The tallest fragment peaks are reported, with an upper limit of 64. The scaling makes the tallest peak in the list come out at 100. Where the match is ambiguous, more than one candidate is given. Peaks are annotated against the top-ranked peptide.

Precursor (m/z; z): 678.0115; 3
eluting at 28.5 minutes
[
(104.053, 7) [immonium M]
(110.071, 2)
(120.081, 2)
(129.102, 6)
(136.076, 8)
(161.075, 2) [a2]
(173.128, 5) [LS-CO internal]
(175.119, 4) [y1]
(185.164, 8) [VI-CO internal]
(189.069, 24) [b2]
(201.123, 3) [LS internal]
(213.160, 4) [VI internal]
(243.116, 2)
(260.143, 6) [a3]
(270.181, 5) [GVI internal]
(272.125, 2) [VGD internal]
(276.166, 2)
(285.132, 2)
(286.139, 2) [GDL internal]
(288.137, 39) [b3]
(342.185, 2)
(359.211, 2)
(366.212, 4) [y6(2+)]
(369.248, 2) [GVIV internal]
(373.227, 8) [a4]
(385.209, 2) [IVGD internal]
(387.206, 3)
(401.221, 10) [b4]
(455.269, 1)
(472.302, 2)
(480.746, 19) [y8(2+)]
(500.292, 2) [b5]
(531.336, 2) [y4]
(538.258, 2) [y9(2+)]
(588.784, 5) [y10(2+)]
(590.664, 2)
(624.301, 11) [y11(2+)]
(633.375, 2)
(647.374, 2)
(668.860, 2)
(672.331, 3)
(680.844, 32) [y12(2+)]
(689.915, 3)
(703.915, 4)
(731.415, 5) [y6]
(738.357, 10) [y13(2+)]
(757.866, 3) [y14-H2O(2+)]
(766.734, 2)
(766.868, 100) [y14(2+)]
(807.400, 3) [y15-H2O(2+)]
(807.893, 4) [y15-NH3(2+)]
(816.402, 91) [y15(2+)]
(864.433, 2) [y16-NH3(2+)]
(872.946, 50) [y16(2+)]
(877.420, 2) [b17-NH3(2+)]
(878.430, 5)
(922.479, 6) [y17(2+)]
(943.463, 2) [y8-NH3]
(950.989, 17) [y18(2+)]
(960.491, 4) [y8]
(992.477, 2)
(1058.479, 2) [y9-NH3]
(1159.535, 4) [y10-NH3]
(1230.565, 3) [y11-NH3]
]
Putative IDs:
#1 MGVIVGDLATDNDAERLSR (confidence 0.99)
Modifications: none | Elemental formula: C83H142N26O31S | Calculated mass: 2031.0055 Da | Precursor error: +3.5 ppm | Intensity explained: 89% | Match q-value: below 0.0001 | Protein: Hydrogenase accessory protein HypB (Amuc_1398, B2UKU9) | Protein positions: 76-94

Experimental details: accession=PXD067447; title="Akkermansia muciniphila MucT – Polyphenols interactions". The sample derives from Akkermansia muciniphila ATCC BAA-835. Sample details: strain: MucT (ATCC BAA-835); material: cells; medium: basal medium; treatment: vehicle control; time: 21 h. Cleavage enzyme: trypsin. MS2 spectra: HCD, acquired on Orbitrap Exploris 480.